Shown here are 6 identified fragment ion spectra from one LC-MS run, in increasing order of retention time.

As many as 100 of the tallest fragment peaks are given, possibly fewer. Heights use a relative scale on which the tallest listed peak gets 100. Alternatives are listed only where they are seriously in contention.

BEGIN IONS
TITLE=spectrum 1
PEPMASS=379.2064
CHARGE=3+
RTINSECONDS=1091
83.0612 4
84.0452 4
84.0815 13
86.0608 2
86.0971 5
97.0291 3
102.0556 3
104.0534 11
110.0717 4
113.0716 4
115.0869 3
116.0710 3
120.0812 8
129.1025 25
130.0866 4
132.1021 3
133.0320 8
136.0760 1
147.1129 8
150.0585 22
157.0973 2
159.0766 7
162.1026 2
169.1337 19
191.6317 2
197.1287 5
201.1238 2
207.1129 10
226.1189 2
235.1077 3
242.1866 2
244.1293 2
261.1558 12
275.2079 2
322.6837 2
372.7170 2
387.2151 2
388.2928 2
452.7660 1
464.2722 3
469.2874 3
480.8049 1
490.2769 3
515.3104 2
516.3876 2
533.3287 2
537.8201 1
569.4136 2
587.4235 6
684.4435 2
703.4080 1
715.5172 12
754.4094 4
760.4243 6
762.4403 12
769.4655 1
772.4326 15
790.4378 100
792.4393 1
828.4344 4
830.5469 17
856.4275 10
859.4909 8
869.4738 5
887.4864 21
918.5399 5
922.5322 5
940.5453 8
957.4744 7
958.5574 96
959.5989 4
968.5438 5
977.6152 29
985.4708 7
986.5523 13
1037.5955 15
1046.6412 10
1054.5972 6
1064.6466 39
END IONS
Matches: {"SPRKPSHPVM": 0.90}
Peak identities: 150.0585 -> y1 | 469.2874 -> b4 | 790.4378 -> b7 | 887.4864 -> b8 | 986.5523 -> b9 | 772.4326 -> b7-H2O | 869.4738 -> b8-H2O | 968.5438 -> b9-H2O | 157.0973 -> a2 | 762.4403 -> a7 | 859.4909 -> a8 | 958.5574 -> a9 | 84.0815 -> imm K-NH3 | 104.0534 -> imm M | 110.0717 -> imm H
Probable second peptide in the scan: ASFDKAKLKK (3+, m/z 379.23): 147.1129 -> y1 | 159.0766 -> b2 | 275.2079 -> y2 | 388.2928 -> y3 | 516.3876 -> y4 | 587.4235 -> y5 | 715.5172 -> y6 | 830.5469 -> y7 | 977.6152 -> y8 | 1064.6466 -> y9

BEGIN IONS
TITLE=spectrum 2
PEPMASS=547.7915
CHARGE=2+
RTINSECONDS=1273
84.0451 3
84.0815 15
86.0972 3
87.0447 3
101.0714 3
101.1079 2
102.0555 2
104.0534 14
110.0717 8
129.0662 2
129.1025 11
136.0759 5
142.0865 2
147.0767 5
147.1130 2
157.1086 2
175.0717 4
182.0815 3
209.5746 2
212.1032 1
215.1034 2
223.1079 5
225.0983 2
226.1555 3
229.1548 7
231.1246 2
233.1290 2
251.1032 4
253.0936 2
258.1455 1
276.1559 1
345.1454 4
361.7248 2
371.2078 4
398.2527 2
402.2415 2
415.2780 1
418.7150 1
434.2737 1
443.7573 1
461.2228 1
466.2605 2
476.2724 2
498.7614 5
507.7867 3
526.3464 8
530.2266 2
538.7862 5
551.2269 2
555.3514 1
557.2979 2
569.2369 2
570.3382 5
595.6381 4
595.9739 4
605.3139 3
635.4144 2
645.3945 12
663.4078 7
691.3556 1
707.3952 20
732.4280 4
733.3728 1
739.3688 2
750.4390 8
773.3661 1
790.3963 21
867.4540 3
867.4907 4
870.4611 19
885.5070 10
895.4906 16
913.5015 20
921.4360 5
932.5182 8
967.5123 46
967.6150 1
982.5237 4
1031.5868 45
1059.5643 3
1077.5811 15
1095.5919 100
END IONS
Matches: {"RQLKHSYY": 0.99}
Peak identities: 182.0815 -> y1 | 345.1454 -> y2 | 569.2369 -> y4 | 398.2527 -> b3 | 526.3464 -> b4 | 663.4078 -> b5 | 750.4390 -> b6 | 913.5015 -> b7 | 551.2269 -> y4-H2O | 645.3945 -> b5-H2O | 732.4280 -> b6-H2O | 895.4906 -> b7-H2O | 635.4144 -> a5 | 885.5070 -> a7 | 538.7862 -> prec-H2O^2 | 84.0451 -> imm Q-NH3 | 84.0815 -> imm K-NH3 | 86.0972 -> imm L/I | 101.0714 -> imm Q | 101.1079 -> imm K | 110.0717 -> imm H | 136.0759 -> imm Y
Probable second peptide in the scan: SSMGQETVEK (2+, m/z 548.25): 147.1130 -> y1 | 175.0717 -> b2 | 276.1559 -> y2 | 476.2724 -> y4 | 605.3139 -> y5 | 733.3728 -> y6 | 790.3963 -> y7 | 921.4360 -> y8

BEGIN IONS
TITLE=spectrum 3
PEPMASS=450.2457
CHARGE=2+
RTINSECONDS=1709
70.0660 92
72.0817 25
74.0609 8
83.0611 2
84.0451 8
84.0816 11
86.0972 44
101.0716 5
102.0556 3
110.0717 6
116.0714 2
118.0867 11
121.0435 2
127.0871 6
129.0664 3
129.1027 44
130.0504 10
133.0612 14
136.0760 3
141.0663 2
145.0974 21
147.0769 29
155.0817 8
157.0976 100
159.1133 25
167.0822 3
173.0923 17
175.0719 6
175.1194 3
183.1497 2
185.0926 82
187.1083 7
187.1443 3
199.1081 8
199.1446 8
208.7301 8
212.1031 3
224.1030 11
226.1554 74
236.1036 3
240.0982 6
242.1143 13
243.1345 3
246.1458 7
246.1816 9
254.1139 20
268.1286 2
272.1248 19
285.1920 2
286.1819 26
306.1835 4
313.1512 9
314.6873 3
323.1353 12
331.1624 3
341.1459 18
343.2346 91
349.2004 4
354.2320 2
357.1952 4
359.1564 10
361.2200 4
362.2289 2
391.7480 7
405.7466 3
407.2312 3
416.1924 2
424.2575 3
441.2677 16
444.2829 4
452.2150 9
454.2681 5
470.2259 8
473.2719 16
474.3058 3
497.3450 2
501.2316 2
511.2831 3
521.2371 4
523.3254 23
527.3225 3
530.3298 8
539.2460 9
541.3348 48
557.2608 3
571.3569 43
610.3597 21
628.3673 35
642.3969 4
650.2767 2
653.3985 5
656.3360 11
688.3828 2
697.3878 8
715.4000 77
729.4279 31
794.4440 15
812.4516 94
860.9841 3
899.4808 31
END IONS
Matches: {"SPSSPTPKV": 0.99}
Peak identities: 118.0867 -> y1 | 246.1816 -> y2 | 343.2346 -> y3 | 444.2829 -> y4 | 541.3348 -> y5 | 628.3673 -> y6 | 314.6873 -> y6^2 | 715.4000 -> y7 | 812.4516 -> y8 | 185.0926 -> b2 | 272.1248 -> b3 | 359.1564 -> b4 | 557.2608 -> b6 | 523.3254 -> y5-H2O | 610.3597 -> y6-H2O | 697.3878 -> y7-H2O | 349.2004 -> y7-H2O^2 | 794.4440 -> y8-H2O | 167.0822 -> b2-H2O | 254.1139 -> b3-H2O | 341.1459 -> b4-H2O | 539.2460 -> b6-H2O | 157.0976 -> a2 | 331.1624 -> a4 | 899.4808 -> prec | 147.0769 -> SS-CO internal | 175.0719 -> SS internal | 199.1081 -> PT internal | 226.1554 -> PK internal | 424.2575 -> PTPK internal | 470.2259 -> PSSPT internal | 70.0660 -> imm P | 72.0817 -> imm V | 74.0609 -> imm T | 84.0816 -> imm K-NH3

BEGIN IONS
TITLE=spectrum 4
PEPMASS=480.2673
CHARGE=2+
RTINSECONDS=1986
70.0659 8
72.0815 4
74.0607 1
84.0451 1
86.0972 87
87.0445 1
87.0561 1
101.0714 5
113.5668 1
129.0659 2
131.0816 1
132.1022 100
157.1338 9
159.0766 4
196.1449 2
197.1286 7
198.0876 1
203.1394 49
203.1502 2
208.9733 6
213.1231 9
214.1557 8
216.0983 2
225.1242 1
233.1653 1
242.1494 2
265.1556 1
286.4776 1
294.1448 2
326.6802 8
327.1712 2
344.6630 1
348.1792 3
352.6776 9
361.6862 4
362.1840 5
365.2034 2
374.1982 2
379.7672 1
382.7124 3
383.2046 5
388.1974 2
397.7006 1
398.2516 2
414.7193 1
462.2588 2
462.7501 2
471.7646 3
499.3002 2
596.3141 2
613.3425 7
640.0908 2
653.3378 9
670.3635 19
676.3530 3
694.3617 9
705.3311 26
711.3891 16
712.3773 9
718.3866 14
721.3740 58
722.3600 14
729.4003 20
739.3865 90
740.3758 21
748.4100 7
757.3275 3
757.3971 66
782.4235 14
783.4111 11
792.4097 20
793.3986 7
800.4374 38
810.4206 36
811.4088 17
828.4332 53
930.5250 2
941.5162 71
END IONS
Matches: {"QIRTNGSAL": 0.99}
Peak identities: 132.1022 -> y1 | 203.1394 -> y2 | 718.3866 -> y7 | 242.1494 -> b2 | 398.2516 -> b3 | 499.3002 -> b4 | 613.3425 -> b5 | 670.3635 -> b6 | 757.3971 -> b7 | 828.4332 -> b8 | 414.7193 -> b8^2 | 225.1242 -> b2-NH3 | 596.3141 -> b5-NH3 | 653.3378 -> b6-NH3 | 326.6802 -> b6-H2O^2 | 327.1712 -> b6-NH3^2 | 739.3865 -> b7-H2O | 740.3758 -> b7-NH3 | 810.4206 -> b8-H2O | 811.4088 -> b8-NH3 | 101.0714 -> a1 | 214.1557 -> a2 | 729.4003 -> a7 | 800.4374 -> a8 | 131.0816 -> SA-CO internal | 159.0766 -> SA internal | 198.0876 -> TN-H2O internal | 216.0983 -> TN internal | 74.0607 -> imm T | 84.0451 -> imm Q-NH3 | 86.0972 -> imm L/I | 87.0561 -> imm N

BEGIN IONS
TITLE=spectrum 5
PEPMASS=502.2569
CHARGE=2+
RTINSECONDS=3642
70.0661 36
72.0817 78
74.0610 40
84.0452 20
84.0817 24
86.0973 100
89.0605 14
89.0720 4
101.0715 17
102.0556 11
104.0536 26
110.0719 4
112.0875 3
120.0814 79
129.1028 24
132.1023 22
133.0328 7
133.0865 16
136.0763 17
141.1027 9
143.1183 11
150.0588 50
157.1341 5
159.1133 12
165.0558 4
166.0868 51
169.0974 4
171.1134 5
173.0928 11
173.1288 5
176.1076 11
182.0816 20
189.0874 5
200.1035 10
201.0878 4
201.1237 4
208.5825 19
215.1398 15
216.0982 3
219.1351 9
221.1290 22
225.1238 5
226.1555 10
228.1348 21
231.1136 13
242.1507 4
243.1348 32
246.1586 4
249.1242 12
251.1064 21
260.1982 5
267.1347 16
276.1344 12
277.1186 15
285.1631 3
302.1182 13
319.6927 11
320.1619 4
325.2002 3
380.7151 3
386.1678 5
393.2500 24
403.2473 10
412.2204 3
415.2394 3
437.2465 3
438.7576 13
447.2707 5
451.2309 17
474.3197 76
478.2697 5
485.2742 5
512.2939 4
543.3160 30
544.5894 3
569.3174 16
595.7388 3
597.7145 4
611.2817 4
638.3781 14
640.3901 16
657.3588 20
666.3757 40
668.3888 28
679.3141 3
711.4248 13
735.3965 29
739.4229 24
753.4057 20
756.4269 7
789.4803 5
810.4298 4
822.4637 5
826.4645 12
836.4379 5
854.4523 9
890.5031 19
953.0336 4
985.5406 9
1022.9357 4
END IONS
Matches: {"APRPPFSTM": 0.98}
Peak identities: 150.0588 -> y1 | 251.1064 -> y2 | 679.3141 -> y6 | 169.0974 -> b2 | 325.2002 -> b3 | 666.3757 -> b6 | 753.4057 -> b7 | 854.4523 -> b8 | 735.3965 -> b7-H2O | 836.4379 -> b8-H2O | 141.1027 -> a2 | 638.3781 -> a6 | 826.4645 -> a8 | 70.0661 -> imm P | 74.0610 -> imm T | 104.0536 -> imm M | 112.0875 -> imm R-NH3 | 120.0814 -> imm F

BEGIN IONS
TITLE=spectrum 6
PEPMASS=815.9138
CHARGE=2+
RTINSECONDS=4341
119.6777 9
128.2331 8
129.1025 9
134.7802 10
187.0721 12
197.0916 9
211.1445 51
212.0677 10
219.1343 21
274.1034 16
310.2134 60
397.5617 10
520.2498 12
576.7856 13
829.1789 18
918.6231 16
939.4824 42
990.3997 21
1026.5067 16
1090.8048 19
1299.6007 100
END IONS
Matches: {"PLVPESSSAASSGELLS": 0.90}
Peak identities: 219.1343 -> y2 | 211.1445 -> b2 | 310.2134 -> b3 | 939.4824 -> b10 | 1026.5067 -> b11 | 1299.6007 -> b14 | 187.0721 -> GE internal | 274.1034 -> SGE internal

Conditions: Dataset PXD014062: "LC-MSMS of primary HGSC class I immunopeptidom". The analysed material came from Homo sapiens. The sample: material: ovarian tumor tissue; clinical group: high-grade serous ovarian carcinoma; extract: MHC class I immunoprecipitated peptides (W6/32). The experiment did not involve protease digestion of the sample. Acquisition was done on Q Exactive HF.